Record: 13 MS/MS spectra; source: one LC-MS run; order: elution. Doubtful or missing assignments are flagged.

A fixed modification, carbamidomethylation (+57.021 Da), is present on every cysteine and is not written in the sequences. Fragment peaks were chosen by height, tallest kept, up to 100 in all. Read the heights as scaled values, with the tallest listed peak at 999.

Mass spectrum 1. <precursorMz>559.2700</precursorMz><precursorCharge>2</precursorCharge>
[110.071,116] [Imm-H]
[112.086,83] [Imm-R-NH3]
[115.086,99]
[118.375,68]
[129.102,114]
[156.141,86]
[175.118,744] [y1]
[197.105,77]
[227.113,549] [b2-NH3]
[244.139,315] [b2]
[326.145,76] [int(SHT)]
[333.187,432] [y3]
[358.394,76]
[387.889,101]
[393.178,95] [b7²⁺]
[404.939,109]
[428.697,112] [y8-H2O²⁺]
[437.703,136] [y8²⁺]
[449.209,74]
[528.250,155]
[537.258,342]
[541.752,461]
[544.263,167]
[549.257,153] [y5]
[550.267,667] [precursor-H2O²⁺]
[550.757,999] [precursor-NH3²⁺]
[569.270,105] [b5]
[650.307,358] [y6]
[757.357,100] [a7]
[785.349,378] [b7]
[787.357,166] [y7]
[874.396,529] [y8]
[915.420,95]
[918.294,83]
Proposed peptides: {"SRSHTSEGTR": "near certain"}

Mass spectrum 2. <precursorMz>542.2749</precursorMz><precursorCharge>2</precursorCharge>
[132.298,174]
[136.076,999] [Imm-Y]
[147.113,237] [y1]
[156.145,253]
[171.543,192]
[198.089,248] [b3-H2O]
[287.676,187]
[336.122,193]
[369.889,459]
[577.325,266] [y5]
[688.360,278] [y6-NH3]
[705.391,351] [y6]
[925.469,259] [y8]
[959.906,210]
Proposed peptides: {"ASGYQSSQKK": "very likely"}

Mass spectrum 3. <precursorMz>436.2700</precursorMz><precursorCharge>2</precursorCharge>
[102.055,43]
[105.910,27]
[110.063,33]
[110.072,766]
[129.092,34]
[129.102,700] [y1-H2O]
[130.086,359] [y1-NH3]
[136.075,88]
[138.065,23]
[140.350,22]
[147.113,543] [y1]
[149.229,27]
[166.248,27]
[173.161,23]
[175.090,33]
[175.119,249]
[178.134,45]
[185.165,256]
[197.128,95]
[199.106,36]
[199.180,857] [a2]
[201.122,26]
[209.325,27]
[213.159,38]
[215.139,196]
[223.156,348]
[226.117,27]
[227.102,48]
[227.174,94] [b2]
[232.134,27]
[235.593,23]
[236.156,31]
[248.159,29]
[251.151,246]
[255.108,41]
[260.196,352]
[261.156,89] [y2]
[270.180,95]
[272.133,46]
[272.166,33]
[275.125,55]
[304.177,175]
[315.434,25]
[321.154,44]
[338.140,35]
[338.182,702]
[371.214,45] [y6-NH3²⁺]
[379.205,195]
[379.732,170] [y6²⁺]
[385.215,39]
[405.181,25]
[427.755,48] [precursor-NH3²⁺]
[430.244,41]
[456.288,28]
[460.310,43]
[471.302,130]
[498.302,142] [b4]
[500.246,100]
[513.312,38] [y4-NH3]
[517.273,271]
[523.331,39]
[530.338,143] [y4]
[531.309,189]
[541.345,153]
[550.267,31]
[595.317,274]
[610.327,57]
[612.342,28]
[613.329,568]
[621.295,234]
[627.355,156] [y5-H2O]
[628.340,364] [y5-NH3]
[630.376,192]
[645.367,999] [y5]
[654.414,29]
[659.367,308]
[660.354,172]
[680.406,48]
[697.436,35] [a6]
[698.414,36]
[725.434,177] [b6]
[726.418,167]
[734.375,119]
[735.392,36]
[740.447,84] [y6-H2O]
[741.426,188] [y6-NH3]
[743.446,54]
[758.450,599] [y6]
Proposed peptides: {"LIDRLNK": "near certain"}

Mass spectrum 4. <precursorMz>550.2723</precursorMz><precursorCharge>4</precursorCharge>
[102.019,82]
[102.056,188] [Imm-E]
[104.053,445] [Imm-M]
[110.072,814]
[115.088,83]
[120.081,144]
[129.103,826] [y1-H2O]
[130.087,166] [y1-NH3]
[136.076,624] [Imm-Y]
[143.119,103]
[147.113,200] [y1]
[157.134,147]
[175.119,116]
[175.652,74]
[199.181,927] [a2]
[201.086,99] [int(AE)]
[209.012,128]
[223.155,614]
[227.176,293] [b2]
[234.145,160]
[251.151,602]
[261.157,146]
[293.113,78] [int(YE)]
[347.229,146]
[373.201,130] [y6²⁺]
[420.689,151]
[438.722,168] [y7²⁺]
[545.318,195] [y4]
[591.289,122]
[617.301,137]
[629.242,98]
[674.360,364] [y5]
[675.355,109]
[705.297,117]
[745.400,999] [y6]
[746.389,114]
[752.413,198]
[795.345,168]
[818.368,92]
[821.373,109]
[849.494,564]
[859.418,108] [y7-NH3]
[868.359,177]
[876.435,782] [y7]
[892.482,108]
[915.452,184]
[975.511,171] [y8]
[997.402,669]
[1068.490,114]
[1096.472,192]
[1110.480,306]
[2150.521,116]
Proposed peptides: {"ILSDMRSQYEVMAEQNRK": "very likely"}

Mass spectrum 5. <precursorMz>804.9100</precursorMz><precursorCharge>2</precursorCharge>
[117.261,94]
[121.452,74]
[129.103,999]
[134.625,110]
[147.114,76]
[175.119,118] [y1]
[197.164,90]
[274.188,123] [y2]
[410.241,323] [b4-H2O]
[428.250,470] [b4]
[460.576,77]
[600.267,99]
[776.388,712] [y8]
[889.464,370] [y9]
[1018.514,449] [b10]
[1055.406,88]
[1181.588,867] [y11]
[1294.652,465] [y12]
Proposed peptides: {"DAKLYEIGAGTSEVR": "very likely"}

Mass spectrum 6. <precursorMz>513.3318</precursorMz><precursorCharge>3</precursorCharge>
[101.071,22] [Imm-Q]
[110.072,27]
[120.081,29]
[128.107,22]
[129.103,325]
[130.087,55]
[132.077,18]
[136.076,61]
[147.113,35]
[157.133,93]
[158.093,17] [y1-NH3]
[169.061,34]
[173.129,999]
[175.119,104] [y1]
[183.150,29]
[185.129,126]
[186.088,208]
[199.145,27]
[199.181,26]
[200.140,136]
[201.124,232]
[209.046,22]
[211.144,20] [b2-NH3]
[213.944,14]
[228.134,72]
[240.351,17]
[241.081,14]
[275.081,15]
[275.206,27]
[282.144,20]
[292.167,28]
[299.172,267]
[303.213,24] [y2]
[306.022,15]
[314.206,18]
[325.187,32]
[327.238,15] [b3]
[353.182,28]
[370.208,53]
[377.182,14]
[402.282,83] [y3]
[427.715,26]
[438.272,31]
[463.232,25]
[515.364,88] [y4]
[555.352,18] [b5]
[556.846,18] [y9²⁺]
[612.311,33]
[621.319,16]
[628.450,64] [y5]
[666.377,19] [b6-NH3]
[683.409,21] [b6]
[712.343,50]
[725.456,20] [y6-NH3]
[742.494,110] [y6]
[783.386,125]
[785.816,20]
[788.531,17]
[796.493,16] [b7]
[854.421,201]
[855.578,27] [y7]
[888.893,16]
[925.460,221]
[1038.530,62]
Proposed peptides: {"KVVVEQLNLLVKR": "very likely"}
Looks chimeric with: SLIANLAAANCYKK, charge 3, m/z 512.95; its peaks: 147.113 y1, 201.124 b2, 275.206 y2, 314.206 b3, 438.272 y3, 712.343 y5, 783.386 y6, 854.421 y7, 925.460 y8

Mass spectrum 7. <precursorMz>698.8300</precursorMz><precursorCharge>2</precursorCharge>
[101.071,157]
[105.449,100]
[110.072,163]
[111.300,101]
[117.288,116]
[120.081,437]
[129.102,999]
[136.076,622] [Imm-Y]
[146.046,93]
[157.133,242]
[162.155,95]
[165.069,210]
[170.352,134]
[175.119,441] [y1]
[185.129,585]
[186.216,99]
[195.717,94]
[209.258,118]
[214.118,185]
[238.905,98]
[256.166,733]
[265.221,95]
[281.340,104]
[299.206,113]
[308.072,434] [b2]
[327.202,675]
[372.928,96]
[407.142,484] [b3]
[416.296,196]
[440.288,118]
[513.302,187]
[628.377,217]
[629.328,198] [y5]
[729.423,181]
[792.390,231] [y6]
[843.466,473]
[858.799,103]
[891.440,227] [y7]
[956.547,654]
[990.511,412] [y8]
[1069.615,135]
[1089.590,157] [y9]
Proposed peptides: {"M[+15.9949]CVVVYPEVER": "very likely"}
Looks chimeric with: IAAAILNTPDLRK, charge 2, m/z 698.42; its peaks: 185.129 b2, 256.166 b3, 327.202 b4, 416.296 y3, 440.288 b5, 628.377 y5, 729.423 y6, 843.466 y7, 956.547 y8

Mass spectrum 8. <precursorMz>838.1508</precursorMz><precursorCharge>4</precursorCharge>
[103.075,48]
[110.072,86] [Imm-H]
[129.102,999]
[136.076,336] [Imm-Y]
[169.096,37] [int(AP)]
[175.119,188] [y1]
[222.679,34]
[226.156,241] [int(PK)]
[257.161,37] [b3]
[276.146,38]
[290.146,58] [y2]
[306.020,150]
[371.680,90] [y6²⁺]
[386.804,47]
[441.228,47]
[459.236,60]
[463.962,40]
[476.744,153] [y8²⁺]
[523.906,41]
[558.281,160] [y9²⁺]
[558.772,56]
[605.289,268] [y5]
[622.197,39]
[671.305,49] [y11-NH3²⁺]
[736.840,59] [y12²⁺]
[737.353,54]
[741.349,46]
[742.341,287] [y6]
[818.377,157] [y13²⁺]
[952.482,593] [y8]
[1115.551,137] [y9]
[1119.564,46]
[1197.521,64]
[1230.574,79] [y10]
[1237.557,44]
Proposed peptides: {"GAKWTTAPKPTM[+15.9949]ADELYNQDYPIHSVEDR": "very likely"}

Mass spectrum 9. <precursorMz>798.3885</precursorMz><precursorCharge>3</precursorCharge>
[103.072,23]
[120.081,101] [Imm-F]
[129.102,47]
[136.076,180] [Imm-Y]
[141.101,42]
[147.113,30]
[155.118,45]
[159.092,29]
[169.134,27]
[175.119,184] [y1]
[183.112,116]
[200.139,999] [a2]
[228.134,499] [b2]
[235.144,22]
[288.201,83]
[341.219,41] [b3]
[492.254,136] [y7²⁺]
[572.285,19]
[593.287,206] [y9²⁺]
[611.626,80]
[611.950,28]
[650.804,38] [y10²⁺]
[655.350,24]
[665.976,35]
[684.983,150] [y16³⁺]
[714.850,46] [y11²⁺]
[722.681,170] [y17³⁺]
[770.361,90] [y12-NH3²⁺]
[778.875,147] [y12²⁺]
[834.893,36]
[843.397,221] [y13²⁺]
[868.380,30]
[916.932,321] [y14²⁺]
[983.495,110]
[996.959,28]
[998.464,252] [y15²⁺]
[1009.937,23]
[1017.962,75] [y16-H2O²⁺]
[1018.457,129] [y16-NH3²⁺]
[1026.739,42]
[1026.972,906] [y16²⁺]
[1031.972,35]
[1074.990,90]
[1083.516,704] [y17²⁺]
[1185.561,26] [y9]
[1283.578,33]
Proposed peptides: {"NIIGYFEQKDSDNYRVFER": "near certain"}

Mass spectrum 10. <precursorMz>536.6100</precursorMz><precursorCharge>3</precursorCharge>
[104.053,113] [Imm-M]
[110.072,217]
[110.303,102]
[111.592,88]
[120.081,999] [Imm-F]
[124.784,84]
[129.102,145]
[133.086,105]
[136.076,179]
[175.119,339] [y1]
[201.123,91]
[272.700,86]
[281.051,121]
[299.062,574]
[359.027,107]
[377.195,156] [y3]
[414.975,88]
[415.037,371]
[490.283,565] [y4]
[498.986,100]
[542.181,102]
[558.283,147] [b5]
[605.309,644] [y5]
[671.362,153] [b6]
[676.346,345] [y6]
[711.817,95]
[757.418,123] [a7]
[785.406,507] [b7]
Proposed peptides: {"LRACGLNFADLMAR": "near certain"}

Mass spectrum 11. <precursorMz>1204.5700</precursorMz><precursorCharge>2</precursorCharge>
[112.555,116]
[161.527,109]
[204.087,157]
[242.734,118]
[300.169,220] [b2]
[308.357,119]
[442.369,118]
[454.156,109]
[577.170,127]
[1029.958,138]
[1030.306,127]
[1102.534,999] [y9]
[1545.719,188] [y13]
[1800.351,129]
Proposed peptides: {"LWEEAAYDQSLPDFSHIQMK": "toss-up"}

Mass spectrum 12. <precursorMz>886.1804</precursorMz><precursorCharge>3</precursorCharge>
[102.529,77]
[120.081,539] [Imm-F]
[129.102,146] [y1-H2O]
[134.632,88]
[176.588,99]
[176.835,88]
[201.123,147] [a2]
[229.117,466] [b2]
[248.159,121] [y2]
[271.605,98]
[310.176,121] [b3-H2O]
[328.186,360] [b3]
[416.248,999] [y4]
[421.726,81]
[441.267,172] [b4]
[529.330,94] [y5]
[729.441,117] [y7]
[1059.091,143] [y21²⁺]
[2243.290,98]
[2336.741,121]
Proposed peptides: {"EVVIVSATRTPIGSFLGSLSLLPATK": "very likely"}

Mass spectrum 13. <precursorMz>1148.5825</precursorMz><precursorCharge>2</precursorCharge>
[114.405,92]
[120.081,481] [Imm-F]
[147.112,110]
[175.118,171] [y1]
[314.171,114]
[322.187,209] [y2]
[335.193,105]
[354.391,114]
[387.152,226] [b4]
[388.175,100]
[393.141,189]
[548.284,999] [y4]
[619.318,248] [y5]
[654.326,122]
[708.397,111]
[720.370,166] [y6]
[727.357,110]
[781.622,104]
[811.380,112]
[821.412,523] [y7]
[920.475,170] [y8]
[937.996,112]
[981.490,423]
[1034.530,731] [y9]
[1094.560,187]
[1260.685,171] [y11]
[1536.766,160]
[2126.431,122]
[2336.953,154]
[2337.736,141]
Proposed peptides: {"GDVDILM[+15.9949]EFLLNVTTAPEFR": "near certain"}

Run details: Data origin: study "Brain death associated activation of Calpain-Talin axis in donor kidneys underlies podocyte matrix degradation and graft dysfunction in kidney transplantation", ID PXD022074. The sample was prepared from Homo sapiens. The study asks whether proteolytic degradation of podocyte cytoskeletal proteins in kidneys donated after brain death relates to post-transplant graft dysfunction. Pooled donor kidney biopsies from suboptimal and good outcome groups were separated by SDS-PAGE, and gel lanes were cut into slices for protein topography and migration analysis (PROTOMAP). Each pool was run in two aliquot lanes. Recorded for this sample: run type: fraction series; material: kidney cortex biopsy, pooled; fraction: gel slice 15. Protease used: trypsin. Acquired on Q Exactive HF.